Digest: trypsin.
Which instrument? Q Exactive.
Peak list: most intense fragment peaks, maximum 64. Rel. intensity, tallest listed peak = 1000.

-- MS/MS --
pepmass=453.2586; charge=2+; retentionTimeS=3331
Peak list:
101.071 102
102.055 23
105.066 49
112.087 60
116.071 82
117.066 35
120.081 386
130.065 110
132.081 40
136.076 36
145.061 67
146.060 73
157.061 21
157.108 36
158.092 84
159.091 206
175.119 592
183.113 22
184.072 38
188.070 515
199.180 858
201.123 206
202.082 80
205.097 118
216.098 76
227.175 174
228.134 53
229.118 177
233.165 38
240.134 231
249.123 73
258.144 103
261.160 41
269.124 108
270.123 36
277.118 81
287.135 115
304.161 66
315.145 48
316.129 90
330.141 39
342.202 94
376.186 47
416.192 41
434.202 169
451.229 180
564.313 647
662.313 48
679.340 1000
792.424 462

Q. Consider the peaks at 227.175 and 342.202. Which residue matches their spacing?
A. That is a gap of 115.027, so it matches aspartate (D) (residue mass 115.027).

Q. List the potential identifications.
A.
1. ILDLFER	99%

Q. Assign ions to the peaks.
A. [(102.055, "immonium E"), (112.087, "immonium R-NH3"), (120.081, "immonium F"), (157.108, "y1-H2O+"), (158.092, "y1-NH3+"), (175.119, "y1+"), (199.180, "a2+"), (201.123, "int. LD-CO"), (227.175, "b2+"), (229.118, "int. LD"), (233.165, "int. LF-CO"), (249.123, "int. FE-CO"), (261.160, "int. LF"), (277.118, "int. FE"), (287.135, "y2-NH3+"), (304.161, "y2+"), (342.202, "b3+"), (376.186, "int. DLF"), (434.202, "y3-NH3+"), (451.229, "y3+"), (564.313, "y4+"), (662.313, "y5-NH3+"), (679.340, "y5+"), (792.424, "y6+")]

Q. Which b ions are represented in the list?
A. b2 and b3.

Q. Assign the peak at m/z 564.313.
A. At m/z 564.313 the ion is y4+, which denotes the last 4 residues (LFER), charge 1+.